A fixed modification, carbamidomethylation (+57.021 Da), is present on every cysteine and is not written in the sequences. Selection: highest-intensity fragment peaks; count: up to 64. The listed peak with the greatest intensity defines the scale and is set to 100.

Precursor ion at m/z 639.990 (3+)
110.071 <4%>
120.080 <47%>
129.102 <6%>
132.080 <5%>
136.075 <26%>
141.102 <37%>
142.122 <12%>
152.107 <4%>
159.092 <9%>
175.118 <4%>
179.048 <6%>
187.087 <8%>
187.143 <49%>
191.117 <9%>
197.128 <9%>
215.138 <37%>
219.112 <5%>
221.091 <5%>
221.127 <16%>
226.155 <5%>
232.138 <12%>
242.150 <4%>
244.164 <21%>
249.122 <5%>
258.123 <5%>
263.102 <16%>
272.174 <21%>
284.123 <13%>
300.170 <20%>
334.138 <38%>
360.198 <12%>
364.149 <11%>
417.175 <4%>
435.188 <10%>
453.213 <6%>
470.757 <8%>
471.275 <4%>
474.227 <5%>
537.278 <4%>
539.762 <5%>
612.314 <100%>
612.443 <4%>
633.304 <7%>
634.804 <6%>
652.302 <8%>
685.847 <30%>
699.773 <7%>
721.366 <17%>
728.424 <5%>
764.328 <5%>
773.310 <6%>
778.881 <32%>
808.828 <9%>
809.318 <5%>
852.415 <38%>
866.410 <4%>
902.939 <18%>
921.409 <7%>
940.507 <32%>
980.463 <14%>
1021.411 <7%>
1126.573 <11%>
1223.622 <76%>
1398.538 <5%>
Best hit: ITFDAFPGEPDKELNPK
Match confidence: 99%
Lower-ranked matches: none in contention
PTMs: none
Chemical formula: C88H132N20O28
Intensity explained: 68%
Bonds covered: 10 of 16
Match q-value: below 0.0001
From protein: Aminoacyl tRNA synthase complex-interacting multifunctional protein 1 (AIMP1, Q12904)
Taxon: Homo sapiens
Peak assignments: 120.080 imm F; 129.102 y1-H2O; 187.143 a2; 191.117 int(AF-CO); 197.128 b2-H2O; 215.138 b2; 219.112 int(AF); 221.127 int(TF-CO); 226.155 y2-H2O; 244.164 y2; 249.122 int(TF); 263.102 int(FD); 284.123 int(PGE); 334.138 int(FDA); 364.149 int(TFD); 435.188 int(TFDA); 470.757 y8²⁺; 612.314 y11²⁺; 685.847 y12²⁺; 721.366 y13²⁺; 728.424 y6; 778.881 y14²⁺; 852.415 y15²⁺; 902.939 y16²⁺; 940.507 y8; 1126.573 y10; 1223.622 y11

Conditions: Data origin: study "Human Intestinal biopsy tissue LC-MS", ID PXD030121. The sample originates from Homo sapiens. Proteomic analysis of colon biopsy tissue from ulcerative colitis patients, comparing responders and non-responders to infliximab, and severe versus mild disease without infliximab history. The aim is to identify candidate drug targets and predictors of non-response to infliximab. Sample details: material: colon biopsy tissue; clinical group: severe ulcerative colitis; treatment: none (no infliximab history). Protease: trypsin. The peptide ions were fragmented by HCD; the mass spectrometer was Orbitrap Exploris 480.